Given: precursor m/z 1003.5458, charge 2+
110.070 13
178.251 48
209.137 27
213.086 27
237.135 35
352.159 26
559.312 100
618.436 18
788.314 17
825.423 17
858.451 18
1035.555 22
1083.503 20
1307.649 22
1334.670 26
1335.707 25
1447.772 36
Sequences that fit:
1) HVDLTIQDLLDAIPDISK, very likely, 90%
Modifications: none
Calculated mass: 2005.0732 Da
Precursor error: +1.9 ppm
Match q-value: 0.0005
Termini: one end was not made by the enzyme
Stretches of unproven order: H1-V2, L4-L9, D11-A12, P14-K18
Interpreted peaks:
110.070 13 imm. H
178.251 48 unknown
209.137 27 a2
213.086 27 internal PD
237.135 35 b2
352.159 26 b3
559.312 100 y5
618.436 18 unknown
788.314 17 unknown
825.423 17 unknown
858.451 18 y8
1035.555 22 b9
1083.503 20 unknown
1307.649 22 unknown
1334.670 26 b12
1335.707 25 unknown
1447.772 36 b13

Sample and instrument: Experimental condition: organism: Saccharomyces cerevisiae. The enzyme used for digestion was trypsin. Fragmentation mode: HCD.